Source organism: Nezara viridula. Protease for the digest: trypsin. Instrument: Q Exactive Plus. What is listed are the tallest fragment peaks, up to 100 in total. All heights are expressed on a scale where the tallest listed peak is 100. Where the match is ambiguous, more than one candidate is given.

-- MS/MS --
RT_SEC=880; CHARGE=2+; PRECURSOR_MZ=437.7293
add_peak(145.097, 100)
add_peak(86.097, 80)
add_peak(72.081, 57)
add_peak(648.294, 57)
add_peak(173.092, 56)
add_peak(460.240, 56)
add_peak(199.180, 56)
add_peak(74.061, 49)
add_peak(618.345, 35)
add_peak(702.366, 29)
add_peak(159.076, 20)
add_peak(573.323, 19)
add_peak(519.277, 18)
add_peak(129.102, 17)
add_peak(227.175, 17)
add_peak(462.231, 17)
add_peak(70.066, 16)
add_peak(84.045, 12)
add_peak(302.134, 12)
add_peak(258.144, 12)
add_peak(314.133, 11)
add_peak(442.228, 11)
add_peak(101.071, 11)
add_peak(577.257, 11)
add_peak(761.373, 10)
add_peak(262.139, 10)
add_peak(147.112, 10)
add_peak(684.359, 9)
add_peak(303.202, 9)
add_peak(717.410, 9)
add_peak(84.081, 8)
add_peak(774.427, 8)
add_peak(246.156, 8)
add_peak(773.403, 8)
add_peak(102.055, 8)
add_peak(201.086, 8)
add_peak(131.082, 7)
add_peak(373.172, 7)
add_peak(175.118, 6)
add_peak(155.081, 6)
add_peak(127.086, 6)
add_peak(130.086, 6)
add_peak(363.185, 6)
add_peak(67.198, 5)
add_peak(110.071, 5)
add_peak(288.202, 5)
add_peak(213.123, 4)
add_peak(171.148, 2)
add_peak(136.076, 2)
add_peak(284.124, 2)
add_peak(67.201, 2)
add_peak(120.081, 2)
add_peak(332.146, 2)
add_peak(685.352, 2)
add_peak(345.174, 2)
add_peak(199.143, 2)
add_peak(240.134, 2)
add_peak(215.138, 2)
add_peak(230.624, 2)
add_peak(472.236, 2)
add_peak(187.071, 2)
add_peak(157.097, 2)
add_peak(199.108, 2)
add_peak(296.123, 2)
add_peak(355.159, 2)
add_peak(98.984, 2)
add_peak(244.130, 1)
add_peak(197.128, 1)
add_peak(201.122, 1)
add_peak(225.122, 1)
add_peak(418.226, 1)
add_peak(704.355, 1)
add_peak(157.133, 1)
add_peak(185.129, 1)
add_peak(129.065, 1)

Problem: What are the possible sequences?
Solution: TAELPTDK - secure

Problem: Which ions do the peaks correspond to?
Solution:
147.11  y1
262.14  y2
363.19  y3
460.24  y4
230.62  y4++
573.32  y5
702.37  y6
773.40  y7
173.09  b2
302.13  b3
129.10  y1-H2O
130.09  y1-NH3
244.13  y2-H2O
345.17  y3-H2O
442.23  y4-H2O
684.36  y6-H2O
155.08  b2-H2O
284.12  b3-H2O
74.06  a1
145.10  a2
199.11  internal PT
201.09  internal AE
296.12  internal PTD-H2O
314.13  internal PTD
70.07  imm P
84.05  imm E-H2O
84.08  imm K-NH3
86.10  imm L/I
102.06  imm E
Looks chimeric with: TGVVTDGVK (2+, m/z 438.25): b2 159.08, b3 258.14, y3 303.20, y4 418.23, y5 519.28, y6 618.35, y7 717.41